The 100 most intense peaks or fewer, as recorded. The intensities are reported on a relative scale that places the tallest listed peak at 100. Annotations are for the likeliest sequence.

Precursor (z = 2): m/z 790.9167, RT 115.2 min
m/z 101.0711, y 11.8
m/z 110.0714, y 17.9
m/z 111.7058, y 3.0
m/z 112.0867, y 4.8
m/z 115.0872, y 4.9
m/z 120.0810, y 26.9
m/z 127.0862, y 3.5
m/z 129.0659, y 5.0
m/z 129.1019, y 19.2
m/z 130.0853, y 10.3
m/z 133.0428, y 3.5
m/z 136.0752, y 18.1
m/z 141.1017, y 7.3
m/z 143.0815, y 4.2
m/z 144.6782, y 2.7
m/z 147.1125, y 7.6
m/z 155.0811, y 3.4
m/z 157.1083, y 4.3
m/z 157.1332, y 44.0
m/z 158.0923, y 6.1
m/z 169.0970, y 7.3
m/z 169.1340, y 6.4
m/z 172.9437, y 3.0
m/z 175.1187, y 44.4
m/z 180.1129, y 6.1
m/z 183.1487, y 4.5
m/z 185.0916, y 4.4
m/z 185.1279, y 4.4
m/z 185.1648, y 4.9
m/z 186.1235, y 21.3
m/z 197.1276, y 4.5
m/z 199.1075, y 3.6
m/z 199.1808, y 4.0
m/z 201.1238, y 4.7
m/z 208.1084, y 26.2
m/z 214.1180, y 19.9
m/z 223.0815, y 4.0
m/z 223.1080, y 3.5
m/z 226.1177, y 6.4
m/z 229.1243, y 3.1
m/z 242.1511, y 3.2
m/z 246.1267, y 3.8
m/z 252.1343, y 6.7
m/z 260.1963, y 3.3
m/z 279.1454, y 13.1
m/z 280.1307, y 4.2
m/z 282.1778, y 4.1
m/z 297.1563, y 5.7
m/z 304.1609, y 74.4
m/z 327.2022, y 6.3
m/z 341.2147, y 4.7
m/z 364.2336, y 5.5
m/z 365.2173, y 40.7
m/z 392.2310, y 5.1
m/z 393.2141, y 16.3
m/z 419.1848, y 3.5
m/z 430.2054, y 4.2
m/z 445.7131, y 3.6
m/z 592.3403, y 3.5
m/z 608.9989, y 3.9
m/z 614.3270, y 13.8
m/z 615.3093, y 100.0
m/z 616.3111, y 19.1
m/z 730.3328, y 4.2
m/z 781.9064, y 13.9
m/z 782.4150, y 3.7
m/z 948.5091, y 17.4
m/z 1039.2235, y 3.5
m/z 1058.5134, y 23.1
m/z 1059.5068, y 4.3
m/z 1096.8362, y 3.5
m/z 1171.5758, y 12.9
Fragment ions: y1 (175.1187), y2 (304.1609), y3 (419.1848), y5 (615.3093), y6 (730.3328), y9 (1058.5134), y10 (1171.5758), b2 (226.1177), b3 (297.1563), y1-H2O (157.1083), y1-NH3 (158.0923), b2-H2O (208.1084), b3-H2O (279.1454), b3-NH3 (280.1307), b4-H2O (392.2310), b4-NH3 (393.2141), b6-H2O (592.3403), b9-H2O (948.5091), a1 (101.0711), precursor-H2O++ (781.9064), int(PA-CO) (141.1017), int(AI-CO) (157.1332), int(PA) (169.0970), int(PV-CO) (169.1340), int(AI) (185.1279), int(PV) (197.1276), int(IS) (201.1238), int(QL) (242.1511), imm R-NH3 (112.0867), y5 isotope (616.3111), precursor-H2O++ isotope (782.4150)
Best candidate: QPAIISQLDPVN[Deamidated]ER
Confidence in the match: 99%
Runners-up: n/a
Mods: deamidation on N12
Precursor mass error: -1.1 ppm
Share of listed intensity explained: 61%
Backbone bonds with an ion: 9 of 13
Protein: ATP-dependent RNA helicase A (DHX9, Q08211)
Species: Homo sapiens
Order not shown by the fragments: Q1-P2, S6-L8, P10-V11

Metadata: The sample was sourced from Homo sapiens. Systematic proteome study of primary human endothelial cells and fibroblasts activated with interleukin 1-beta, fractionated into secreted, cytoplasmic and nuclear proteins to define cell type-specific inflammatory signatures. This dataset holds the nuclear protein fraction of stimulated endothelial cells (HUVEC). Experimental condition: strain: HUVEC (primary human umbilical vein endothelial cells); material: endothelial cells; treatment: interleukin 1-beta; extract: nuclear protein fraction; method: label-free DDA, Q Exactive. Peptides were generated by digestion with trypsin. The method of fragmentation was HCD.